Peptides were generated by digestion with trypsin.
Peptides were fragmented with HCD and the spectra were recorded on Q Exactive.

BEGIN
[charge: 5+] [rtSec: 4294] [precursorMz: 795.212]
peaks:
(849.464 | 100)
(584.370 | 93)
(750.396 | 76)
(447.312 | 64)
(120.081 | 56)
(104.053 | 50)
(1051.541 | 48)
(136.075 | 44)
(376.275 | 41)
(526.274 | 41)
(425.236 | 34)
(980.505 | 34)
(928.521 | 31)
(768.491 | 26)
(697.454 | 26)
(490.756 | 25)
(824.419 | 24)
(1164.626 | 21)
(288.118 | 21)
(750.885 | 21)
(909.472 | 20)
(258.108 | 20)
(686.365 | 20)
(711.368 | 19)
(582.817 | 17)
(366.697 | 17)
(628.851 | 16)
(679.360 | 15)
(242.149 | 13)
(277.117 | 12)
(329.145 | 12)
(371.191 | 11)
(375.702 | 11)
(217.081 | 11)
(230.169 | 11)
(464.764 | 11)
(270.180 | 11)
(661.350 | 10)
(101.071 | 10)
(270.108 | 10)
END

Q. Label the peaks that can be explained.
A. y1 +K[+229.1629] = 376.275, y2 +A = 447.312, y3 +H = 584.370, y4 +I = 697.454, y5 +A = 768.491, y6 +C[+57.0215] = 928.521, y6++ = 464.764, y9++ +TNL = 628.851, y10++ +D = 686.365, y11++ +E = 750.885, y12++ +F = 824.419, y14++ +GL = 909.472, b4 = 679.360, b5 +A = 750.396, b6 +V = 849.464, b7 +M = 980.505, b8 +A = 1051.541, b9 +L = 1164.626, b4-H2O = 661.350, internal SE = 217.081, internal LQ = 242.149, internal QE = 258.108, internal EAS-H2O = 270.108, internal LVG = 270.180, internal FE = 277.117, internal EAS = 288.118, internal QEA = 329.145, internal LQE = 371.191, immonium Q = 101.071, immonium M = 104.053, immonium F = 120.081, immonium Y = 136.075, whole tag = 230.169

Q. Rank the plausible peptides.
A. [+229.1629]-FQSSAVMALQEASEAYLVGLFEDTNLC[+57.0215]AIHAK[+229.1629], probability 0.99

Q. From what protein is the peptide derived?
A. Histone H3.2 (H3C15, Q71DI3), residues 85 to 116.